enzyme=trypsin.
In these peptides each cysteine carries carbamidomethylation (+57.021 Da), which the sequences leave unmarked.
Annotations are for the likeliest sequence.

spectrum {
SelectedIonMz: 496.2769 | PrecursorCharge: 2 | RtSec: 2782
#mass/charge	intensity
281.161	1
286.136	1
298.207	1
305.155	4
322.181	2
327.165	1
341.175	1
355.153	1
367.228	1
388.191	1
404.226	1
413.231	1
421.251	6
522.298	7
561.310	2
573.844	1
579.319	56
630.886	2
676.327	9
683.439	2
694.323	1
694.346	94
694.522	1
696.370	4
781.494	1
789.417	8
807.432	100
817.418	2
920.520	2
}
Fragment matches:
322.181  y(2) +FR
421.251  y(3) +V
522.298  y(4) +T
579.319  y(5) +G
694.346  y(6) +D
807.432  y(7) +L
404.226  y(7)^2+
920.520  y(8) +I
298.207  b(3) +AIL
413.231  b(4) +D
305.155  y(2)-NH3
561.310  y(5)-H2O
281.161  y(5)-H2O^2+
676.327  y(6)-H2O
789.417  y(7)-H2O
286.136  int LDG
Peptide: AILDGTVFR
Assignment confidence: 0.99
Mods: none; Calculated monoisotopic mass: 990.5498 Da; Precursor mass error: -10.7 ppm; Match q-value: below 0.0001; Precursor neutral mass: 990.539 Da; Order not fixed by the main ion series: F8-R9